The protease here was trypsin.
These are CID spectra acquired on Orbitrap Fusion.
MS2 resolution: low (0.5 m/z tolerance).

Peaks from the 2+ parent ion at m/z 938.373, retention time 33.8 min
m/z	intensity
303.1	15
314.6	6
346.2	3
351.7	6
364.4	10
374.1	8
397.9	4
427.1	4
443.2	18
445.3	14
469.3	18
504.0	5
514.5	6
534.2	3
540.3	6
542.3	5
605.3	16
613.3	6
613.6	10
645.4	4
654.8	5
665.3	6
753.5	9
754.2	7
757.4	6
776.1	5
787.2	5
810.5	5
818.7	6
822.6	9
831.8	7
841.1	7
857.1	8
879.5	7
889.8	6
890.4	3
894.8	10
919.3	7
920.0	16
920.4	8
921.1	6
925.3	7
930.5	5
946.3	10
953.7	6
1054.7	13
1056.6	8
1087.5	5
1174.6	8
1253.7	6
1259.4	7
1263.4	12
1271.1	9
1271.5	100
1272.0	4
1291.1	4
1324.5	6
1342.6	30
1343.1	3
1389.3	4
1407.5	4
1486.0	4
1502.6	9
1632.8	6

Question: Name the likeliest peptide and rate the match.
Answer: AC[Carbamidomethyl]AAC[Carbamidomethyl]APSDDEDGSPGAPK
Confidence: 0.99

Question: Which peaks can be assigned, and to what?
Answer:
303.1	b(3)
346.2	a(4)
374.1	b(4)
469.3	y(5)
534.2	b(5)
605.3	b(6)
613.3	y(7)
1087.5	y(11)
1174.6	y(12)
1253.7	y(13)-H2O
1263.4	b(12)
1271.5	y(13)
1324.5	y(14)-H2O
1342.6	y(14)
1407.5	b(14)
1502.6	y(15)

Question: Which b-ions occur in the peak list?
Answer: b3, b4, b5, b6, b12 and b14.